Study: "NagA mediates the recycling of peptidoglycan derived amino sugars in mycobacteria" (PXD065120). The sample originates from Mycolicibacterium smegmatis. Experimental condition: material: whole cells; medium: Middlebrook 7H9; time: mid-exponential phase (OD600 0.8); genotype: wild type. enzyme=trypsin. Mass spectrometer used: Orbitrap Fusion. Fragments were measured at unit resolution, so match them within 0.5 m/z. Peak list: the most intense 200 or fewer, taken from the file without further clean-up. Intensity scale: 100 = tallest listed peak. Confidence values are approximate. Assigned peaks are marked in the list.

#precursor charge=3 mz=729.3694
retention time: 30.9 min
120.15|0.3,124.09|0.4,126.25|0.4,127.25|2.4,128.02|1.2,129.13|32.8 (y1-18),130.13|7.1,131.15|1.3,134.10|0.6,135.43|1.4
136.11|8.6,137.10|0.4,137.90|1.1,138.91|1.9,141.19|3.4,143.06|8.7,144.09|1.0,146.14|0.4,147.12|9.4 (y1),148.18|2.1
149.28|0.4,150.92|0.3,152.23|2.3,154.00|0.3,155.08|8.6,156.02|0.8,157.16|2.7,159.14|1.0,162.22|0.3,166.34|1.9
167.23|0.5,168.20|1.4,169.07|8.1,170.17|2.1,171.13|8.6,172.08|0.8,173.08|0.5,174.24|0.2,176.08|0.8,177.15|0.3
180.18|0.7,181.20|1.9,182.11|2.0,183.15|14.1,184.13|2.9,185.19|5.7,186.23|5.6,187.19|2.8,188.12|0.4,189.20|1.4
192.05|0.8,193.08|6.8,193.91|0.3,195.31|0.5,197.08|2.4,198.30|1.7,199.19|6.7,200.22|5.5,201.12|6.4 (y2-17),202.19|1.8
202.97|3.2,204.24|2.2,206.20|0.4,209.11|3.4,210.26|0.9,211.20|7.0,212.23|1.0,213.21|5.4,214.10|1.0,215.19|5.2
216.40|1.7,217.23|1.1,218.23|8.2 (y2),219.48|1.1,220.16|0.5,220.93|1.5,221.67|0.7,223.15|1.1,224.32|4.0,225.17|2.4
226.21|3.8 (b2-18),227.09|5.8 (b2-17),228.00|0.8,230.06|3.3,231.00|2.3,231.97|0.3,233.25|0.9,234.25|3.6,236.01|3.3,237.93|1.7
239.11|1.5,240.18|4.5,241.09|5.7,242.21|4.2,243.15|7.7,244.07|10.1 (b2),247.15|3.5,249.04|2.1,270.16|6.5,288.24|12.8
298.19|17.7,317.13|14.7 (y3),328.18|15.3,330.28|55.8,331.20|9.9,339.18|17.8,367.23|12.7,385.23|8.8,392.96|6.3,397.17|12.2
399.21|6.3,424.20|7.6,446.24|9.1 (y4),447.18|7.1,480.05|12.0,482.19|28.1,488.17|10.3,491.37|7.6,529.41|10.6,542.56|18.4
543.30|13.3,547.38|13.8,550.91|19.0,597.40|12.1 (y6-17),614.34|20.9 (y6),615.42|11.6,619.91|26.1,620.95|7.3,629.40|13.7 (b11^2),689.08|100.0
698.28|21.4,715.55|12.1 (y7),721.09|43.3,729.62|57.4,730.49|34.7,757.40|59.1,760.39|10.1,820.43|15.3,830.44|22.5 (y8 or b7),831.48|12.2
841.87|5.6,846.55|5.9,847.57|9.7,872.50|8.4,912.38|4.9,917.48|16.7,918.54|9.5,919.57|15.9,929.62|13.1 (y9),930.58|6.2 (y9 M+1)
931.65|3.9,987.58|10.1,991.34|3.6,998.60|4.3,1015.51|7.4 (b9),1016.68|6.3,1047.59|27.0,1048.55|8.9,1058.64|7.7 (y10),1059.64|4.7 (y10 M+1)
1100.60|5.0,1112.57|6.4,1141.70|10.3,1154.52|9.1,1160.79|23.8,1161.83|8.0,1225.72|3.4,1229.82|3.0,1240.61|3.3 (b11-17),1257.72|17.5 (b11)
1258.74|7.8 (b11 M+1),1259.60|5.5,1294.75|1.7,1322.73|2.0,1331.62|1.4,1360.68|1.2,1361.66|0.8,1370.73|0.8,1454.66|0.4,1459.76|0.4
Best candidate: SREKAEEQGLEVDTPAEVAK (prob. 0.99)
Mods: none; Chemical formula: C91H152N26O36; Share of listed intensity explained: 17%; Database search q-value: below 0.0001; Source protein: Ketol-acid reductoisomerase (NADP(+)) (ilvC, A0QUX8); Location: 54-73; Species: Mycolicibacterium smegmatis; Order not shown by the fragments: S1-R2, E3-G9, V12-D13, P15-A16